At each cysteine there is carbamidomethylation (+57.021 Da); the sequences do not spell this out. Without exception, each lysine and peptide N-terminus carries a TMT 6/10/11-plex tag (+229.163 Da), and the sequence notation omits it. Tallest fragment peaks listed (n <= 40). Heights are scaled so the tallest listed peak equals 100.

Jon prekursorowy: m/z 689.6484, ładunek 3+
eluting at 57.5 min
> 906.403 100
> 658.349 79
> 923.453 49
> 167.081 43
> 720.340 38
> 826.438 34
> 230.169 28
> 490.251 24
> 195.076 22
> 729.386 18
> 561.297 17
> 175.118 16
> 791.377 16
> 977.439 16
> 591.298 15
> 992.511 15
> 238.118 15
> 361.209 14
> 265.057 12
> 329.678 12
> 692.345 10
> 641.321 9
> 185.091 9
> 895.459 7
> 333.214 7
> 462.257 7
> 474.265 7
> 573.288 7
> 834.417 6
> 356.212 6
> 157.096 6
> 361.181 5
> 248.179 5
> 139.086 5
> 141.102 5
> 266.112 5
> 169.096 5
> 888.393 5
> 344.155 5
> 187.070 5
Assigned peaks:
ion	m/z
y1 +R	175.12
y3 +GE	361.18
y4 +L	474.27
y5 +S	561.30
y6 +P	658.35
y6^2	329.68
y7 +A	729.39
y8 +P	826.44
b1 +M	361.21
b2 +E	490.25
b3 +T	591.30
b4 +E	720.34
b5 +A	791.38
b6 +D	906.40
b7 +A	977.44
y3-NH3	344.16
y6-NH3	641.32
y9-H3PO4	895.46
y10-H3PO4	992.51
b3-H2O	573.29
b6-H2O	888.39
a1	333.21
a2	462.26
a4	692.35
internal AP-CO	141.10
internal PS-CO	157.10
internal PS-H2O	167.08
internal AP	169.10
internal PS	185.09
internal AD	187.07
internal PS[+79.9663]	265.06
cleaved tag	230.17
Interpretation: METEADAPS[+79.9663]PAPSLGER, probability 99%
Mods: phosphorylation on S9 | Formula: C80[13C]4H137N21[15N]O34PS | Calculated mass: 2065.9230 Da | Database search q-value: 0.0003 | From protein: Chromodomain-helicase-DNA-binding protein 3 (CHD3, Q12873) | Position in protein: 1593-1609 | Observed mass: 2065.923 Da | Residues whose order the peaks leave open: P8-S9, G15-E16

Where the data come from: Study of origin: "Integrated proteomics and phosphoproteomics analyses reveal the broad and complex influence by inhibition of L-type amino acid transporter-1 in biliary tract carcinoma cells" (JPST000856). The sample was prepared from Homo sapiens. The sample: strain: KKU-213; material: biliary tract cancer cells; extract: IMAC phosphopeptide enrichment. The proteins had been digested by trypsin. Instrument = Q Exactive.